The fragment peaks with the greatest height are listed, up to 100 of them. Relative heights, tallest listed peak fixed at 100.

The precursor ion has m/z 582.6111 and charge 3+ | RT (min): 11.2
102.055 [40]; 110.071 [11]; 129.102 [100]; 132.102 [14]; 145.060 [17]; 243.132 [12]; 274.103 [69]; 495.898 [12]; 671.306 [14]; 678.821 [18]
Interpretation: SGEIKDESTKGSHEEL
Confidence: 90%
Modified residues: none
Monoisotopic mass: 1744.8115 Da
Matched intensity: 64%
Backbone bonds with an ion: 5 of 15
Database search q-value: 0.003
Observed mass: 1744.811 Da
Order taken from the database: S1-G2, I4-K10, G11-H13
Annotation: 102.055 (imm. E) | 110.071 (imm. H) | 132.102 (y1) | 145.060 (b2) | 243.132 (y2-H2O) | 274.103 (b3) | 671.306 (y6) | 678.821 (b13++)

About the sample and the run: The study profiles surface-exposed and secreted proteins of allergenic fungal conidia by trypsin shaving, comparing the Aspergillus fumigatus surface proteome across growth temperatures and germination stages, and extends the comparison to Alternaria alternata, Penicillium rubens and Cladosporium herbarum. For digestion, trypsin was used. The instrument used was Q Exactive.